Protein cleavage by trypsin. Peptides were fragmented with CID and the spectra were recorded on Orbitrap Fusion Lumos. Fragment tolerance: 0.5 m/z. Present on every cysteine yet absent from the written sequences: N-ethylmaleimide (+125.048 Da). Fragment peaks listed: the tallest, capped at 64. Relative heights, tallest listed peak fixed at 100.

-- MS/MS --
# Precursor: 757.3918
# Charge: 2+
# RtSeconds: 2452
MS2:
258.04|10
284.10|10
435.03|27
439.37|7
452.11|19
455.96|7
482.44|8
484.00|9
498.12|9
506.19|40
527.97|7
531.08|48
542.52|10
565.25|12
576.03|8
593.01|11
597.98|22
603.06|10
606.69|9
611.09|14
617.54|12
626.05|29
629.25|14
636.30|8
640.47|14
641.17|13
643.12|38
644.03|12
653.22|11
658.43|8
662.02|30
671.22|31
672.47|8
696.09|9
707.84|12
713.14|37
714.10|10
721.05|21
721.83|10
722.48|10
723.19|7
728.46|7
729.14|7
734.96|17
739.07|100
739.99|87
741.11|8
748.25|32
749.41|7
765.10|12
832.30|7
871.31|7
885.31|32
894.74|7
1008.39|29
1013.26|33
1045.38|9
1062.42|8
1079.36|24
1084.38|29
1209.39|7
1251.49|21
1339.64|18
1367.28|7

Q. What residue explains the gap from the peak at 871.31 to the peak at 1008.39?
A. Peak-to-peak difference 137.08; matches histidine (H), residue mass 137.06.

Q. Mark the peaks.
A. 435.03 y3, 506.19 y4, 643.12 y5, 885.31 y7, 1013.26 y8, 1084.38 y9, 606.69 y10²⁺, 671.22 y11²⁺, 629.25 b6, 871.31 b8, 1008.39 b9, 1079.36 b10, 1339.64 b12, 284.10 b3-H2O, 484.00 b5-NH3, 611.09 b6-H2O, 1062.42 b10-NH3, 1209.39 b11-NH3, 748.25 precursor-H2O²⁺, 644.03 y5 M+1

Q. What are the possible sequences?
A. TAEQAQEIHAFIR
Confidence: 0.98

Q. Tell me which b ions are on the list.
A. b6, b8, b9, b10 and b12.

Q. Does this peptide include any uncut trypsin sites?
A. None were missed.